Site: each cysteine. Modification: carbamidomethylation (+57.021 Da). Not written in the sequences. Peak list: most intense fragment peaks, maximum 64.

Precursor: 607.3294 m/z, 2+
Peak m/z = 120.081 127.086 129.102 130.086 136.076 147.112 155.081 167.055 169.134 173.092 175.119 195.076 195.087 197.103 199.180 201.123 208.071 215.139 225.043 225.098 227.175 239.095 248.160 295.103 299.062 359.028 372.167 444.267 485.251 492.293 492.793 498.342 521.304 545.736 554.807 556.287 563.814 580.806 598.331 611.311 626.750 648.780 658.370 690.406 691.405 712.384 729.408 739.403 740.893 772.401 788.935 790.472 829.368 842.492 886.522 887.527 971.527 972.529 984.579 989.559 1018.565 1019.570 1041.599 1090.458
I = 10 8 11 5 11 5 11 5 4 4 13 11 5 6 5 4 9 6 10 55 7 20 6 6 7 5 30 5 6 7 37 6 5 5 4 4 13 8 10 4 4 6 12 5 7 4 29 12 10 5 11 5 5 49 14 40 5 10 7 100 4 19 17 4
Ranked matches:
1. SHFLACPLLR (secure)
Monoisotopic mass: 1212.6437 Da | Intensity explained: 46% | Cleavages seen: 7 of 9 | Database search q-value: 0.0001 | Protein match: Integrator complex subunit 1 (INTS1, Q8N201) | Neutral mass: 1212.644 Da | Order not fixed by the main ion series: P7-L9
Annotation:
- 175.12: y1
- 498.34: y4
- 658.37: y5
- 729.41: y6
- 842.49: y7
- 989.56: y8
- 563.81: y9²⁺
- 225.10: b2
- 372.17: b3
- 485.25: b4
- 556.29: b5
- 712.38: y6-NH3
- 972.53: y8-NH3
- 197.10: a2
- 199.18: int. LL-CO
- 227.18: int. LL
- 120.08: Imm-F

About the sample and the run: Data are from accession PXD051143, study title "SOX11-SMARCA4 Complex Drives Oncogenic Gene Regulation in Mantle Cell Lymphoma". Source organism: Homo sapiens. Digest: trypsin. Instrument used: Orbitrap Fusion Lumos. Fragmentation used: HCD.